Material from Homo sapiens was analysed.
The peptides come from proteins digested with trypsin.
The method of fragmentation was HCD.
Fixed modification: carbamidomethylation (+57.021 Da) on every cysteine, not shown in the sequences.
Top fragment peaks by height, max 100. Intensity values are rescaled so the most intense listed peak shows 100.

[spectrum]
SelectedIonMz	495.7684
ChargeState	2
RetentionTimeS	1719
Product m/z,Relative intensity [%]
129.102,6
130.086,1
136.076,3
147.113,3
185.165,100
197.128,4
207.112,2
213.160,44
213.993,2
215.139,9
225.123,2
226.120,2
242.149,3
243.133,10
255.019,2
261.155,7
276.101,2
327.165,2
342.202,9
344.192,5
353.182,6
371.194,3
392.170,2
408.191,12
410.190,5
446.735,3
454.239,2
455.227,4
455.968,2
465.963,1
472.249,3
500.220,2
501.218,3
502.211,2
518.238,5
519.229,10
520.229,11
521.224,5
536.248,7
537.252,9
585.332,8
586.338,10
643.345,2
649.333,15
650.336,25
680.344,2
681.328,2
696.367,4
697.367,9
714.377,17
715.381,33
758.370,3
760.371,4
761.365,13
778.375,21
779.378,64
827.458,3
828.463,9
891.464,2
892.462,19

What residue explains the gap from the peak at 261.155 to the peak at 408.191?
The distance between the peaks is 147.036, which fits the residue mass of methionine (M) with oxidation, 147.035.

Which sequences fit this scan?
#1 VLELQM[Oxidation]NK - 99%

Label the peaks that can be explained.
y1 (147.11), y2 (261.16), y3 (408.19), y4 (536.25), y5 (649.33), y6 (778.38), y7 (891.46), b2 (213.16), b3 (342.20), y1-H2O (129.10), y1-NH3 (130.09), y3-CH4SO (344.19), y4-CH4SO (472.25), y4-H2O (518.24), y5-CH4SO (585.33), y6-CH4SO (714.38), y6-H2O (760.37), y7-CH4SO (827.46), a2 (185.17), int(LE-CO) (215.14), int(LE-H2O) (225.12), int(LQ) (242.15), int(LE) (243.13), int(QM[Oxidation]) (276.10), int(ELQ-H2O) (353.18), int(ELQ) (371.19)

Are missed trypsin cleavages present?
Zero.

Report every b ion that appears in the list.
b2 and b3.

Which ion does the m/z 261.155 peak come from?
What appears at m/z 261.155 is y2, namely the last 2 residues (NK), charge 1+.

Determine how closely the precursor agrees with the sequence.
Expected m/z 495.7681; deviation +0.7 ppm.